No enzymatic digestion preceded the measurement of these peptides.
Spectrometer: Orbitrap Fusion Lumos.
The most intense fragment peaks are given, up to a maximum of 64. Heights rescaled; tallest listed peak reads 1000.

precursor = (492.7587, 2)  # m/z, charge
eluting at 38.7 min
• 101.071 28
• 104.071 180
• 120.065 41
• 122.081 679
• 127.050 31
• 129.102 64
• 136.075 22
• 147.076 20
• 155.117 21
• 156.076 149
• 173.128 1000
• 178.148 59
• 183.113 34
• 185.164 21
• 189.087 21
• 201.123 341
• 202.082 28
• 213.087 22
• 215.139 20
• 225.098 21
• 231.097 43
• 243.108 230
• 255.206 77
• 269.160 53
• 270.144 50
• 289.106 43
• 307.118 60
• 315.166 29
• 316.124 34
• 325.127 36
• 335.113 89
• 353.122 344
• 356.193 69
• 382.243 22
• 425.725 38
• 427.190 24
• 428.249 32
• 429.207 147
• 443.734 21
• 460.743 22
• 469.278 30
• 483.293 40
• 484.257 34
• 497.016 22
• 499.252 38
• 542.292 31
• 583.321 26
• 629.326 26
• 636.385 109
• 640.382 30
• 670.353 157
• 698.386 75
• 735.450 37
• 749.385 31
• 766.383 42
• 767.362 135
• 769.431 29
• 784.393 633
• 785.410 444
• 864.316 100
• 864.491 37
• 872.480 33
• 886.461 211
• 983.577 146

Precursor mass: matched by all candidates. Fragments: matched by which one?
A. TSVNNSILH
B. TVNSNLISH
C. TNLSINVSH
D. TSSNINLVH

Pick B, TVNSNLISH.

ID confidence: firm, 99%
Peak assignments: 156.08 y1; 173.13 a2; 183.11 b2-H2O; 201.12 b2; 202.08 int(NS); 225.10 y2-H2O; 243.11 y2; 315.17 b3; 316.12 int(NSN); 356.19 y3; 428.25 int(SNLI); 429.21 int(NSNL); 469.28 y4; 583.32 y5; 629.33 b6; 670.35 y6; 766.38 y7-H2O; 767.36 y7-NH3; 784.39 y7